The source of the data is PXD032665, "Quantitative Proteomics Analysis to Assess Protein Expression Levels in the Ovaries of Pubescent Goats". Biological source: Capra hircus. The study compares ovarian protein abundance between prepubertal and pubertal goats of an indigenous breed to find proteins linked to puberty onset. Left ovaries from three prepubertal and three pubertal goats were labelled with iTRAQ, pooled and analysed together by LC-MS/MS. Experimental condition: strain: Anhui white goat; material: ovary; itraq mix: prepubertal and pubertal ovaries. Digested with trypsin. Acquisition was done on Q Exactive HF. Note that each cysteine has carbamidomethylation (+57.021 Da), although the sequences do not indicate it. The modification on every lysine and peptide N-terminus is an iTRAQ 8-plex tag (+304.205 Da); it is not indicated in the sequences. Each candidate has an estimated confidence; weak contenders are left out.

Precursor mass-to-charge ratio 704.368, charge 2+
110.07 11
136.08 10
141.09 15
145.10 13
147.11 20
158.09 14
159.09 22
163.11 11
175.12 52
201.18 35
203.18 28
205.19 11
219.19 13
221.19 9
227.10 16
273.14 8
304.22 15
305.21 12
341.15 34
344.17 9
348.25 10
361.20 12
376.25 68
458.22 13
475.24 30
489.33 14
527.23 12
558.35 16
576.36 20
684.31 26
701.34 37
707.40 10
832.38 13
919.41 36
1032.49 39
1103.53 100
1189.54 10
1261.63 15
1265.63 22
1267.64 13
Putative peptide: ALSMPENWR
Est. probability: 0.99
Modifications: only the fixed ones | Calculated mass: 1406.7283 Da | Backbone bonds with an ion: 7 of 8 | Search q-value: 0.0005 | Observed mass: 1406.721 Da | Residues the ladder does not order: P5-E6
Fragment ions:
- 175.12: y1
- 361.20: y2
- 475.24: y3
- 701.34: y5
- 832.38: y6
- 919.41: y7
- 1032.49: y8
- 376.25: b1
- 489.33: b2
- 576.36: b3
- 707.40: b4
- 158.09: y1-NH3
- 344.17: y2-NH3
- 458.22: y3-NH3
- 684.31: y5-NH3
- 558.35: b3-H2O
- 348.25: a1
- 227.10: int(PE)
- 341.15: int(PEN)
- 527.23: int(PENW)
- 159.09: Imm-W